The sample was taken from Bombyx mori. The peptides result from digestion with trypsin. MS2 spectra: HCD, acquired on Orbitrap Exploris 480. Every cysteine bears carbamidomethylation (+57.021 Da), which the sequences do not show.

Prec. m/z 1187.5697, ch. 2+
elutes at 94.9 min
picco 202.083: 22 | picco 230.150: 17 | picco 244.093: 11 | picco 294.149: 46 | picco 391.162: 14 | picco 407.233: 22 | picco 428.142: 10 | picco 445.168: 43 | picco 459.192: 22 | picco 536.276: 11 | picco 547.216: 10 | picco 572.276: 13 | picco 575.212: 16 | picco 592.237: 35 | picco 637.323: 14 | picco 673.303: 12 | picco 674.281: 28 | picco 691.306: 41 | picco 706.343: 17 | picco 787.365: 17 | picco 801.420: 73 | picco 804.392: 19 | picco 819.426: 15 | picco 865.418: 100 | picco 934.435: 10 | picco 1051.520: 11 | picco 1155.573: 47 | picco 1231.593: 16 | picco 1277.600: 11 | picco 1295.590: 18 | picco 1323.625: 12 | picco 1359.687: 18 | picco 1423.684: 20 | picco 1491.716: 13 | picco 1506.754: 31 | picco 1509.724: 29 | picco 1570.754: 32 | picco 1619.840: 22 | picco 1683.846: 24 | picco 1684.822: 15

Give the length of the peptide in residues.
Residue count: 20.

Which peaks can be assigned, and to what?
202.083 -> b2 | 230.150 -> y2-CH4SO | 244.093 -> internal NE | 294.149 -> y2 | 391.162 -> internal NEF | 407.233 -> y3 | 428.142 -> b4-NH3 | 445.168 -> b4 | 459.192 -> internal PMTE | 536.276 -> y4 | 572.276 -> internal PMTEI | 575.212 -> b5-NH3 | 592.237 -> b5 | 637.323 -> y5 | 674.281 -> b6-NH3 | 691.306 -> b6 | 787.365 -> b7-NH3 | 801.420 -> y7-CH4SO | 804.392 -> b7 | 865.418 -> y7 | 934.435 -> b8-NH3 | 1051.520 -> y9 | 1155.573 -> precursor-CH4SO^2 | 1231.593 -> y11-CH4SO | 1295.590 -> y11 | 1323.625 -> b11 | 1359.687 -> y12-CH4SO | 1423.684 -> y12 | 1491.716 -> b13-H2O | 1506.754 -> y13-CH4SO | 1509.724 -> b13 | 1570.754 -> y13 | 1619.840 -> y14-CH4SO | 1683.846 -> y14

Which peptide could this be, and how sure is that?
NSNEFVIFKEDSVPMTEIM(+15.99)K
Confidence in the match: very high
Could also be: none in contention

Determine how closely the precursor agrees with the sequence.
Error +0.7 ppm vs. calculated m/z 1187.5689.